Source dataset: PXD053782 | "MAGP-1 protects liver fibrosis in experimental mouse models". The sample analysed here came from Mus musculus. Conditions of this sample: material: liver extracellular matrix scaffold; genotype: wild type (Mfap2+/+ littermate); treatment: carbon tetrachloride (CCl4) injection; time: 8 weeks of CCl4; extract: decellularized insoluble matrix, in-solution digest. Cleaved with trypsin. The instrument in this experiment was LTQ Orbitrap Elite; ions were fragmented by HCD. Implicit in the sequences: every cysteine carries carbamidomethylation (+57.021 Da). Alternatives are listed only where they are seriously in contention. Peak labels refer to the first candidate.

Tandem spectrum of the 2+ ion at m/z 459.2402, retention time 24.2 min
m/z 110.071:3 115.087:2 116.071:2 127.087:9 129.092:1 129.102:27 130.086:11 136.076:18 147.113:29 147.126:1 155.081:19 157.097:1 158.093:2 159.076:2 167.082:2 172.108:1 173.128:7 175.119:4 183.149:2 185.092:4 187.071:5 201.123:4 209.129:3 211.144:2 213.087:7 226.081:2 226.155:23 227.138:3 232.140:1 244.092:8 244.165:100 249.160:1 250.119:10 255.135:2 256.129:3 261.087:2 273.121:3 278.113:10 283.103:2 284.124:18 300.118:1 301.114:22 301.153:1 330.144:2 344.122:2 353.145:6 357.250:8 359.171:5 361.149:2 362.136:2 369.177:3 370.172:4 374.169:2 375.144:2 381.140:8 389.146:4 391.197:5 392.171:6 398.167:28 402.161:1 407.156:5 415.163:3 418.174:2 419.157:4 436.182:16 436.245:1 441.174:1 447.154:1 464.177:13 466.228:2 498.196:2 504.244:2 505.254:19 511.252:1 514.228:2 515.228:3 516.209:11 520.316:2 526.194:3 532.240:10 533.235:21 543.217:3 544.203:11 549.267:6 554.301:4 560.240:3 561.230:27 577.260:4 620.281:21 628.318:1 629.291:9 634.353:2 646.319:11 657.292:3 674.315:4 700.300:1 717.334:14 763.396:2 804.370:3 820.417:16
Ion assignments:
147.113 y1 +K
244.165 y2 +P
357.250 y3 +L
520.316 y4 +Y
634.353 y5 +N
763.396 y6 +E
820.417 y7 +G
155.081 b2 +PG
284.124 b3 +E
398.167 b4 +N
561.230 b5 +Y
674.315 b6 +L
129.102 y1-18
130.086 y1-17
226.155 y2-18
227.138 y2-17
381.140 b4-17
543.217 b5-18
544.203 b5-17
657.292 b6-17
127.087 a2
256.129 a3
370.172 a4
533.235 a5
646.319 a6
159.076 internal GE-28
183.149 internal LP-28
187.071 internal GE
211.144 internal LP
226.081 internal EN-18
244.092 internal EN
250.119 internal NY-28
278.113 internal NY
283.103 internal GEN-18
301.114 internal GEN
389.146 internal ENY-18
391.197 internal NYL
407.156 internal ENY
464.177 internal GENY
136.076 imm. Y
First choice: PGENYLPK
Posterior probability: 0.99
Modified residues: none; Intensity explained: 67%; Bonds covered: 7 of 7; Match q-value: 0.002; From protein: Estradiol 17 beta-dehydrogenase 5 (Akr1c6, P70694); Position in protein: 124-131; Organism: Mus musculus; Neutral mass: 916.466 Da; Stretches of unproven order: none